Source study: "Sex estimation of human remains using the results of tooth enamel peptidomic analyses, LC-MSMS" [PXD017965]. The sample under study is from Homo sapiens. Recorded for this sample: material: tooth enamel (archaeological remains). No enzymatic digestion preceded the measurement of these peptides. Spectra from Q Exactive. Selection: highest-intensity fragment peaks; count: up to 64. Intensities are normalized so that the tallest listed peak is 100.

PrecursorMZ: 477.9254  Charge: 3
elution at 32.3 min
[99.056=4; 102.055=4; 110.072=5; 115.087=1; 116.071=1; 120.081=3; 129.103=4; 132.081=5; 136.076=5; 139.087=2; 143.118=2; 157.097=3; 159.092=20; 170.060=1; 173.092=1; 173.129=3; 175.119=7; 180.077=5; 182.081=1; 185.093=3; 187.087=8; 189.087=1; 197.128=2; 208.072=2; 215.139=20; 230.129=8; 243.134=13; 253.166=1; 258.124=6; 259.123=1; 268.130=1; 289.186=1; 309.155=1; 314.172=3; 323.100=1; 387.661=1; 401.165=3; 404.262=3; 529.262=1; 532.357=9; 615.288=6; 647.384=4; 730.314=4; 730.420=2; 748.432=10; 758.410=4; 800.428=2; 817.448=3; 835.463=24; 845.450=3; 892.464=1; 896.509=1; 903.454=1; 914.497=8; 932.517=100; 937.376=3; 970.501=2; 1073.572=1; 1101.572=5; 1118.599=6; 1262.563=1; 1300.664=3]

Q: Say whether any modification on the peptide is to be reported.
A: No reportable modification.

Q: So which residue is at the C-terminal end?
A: R = arginine.

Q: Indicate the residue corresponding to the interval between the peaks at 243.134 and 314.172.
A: Gap 71.038: alanine (A), residue mass 71.037.

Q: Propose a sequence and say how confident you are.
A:
1. LEAWPSTDKTKR: almost certain, 99%

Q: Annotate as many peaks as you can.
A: 102.055 immonium E, 157.097 int. PS-CO, 159.092 immonium W, 175.119 y(1)+, 185.093 int. PS, 189.087 int. ST, 215.139 a(2)+, 230.129 int. AW-CO, 243.134 b(2)+, 258.124 int. AW, 314.172 b(3)+, 401.165 int. PSTD, 404.262 y(3)+, 529.262 int. PSTDK, 532.357 y(4)+, 647.384 y(5)+, 730.420 y(6)-H2O+, 748.432 y(6)+, 817.448 y(7)-H2O+, 835.463 y(7)+, 932.517 y(8)+, 1101.572 y(9)-NH3+, 1118.599 y(9)+, 1300.664 y(11)-H2O+

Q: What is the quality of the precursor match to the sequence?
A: Against the calculated m/z of 477.9245, the error is +1.8 ppm.

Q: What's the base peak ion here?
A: That's y(8)+ at m/z 932.517, in other words the last 8 residues (PSTDKTKR), charge 1+.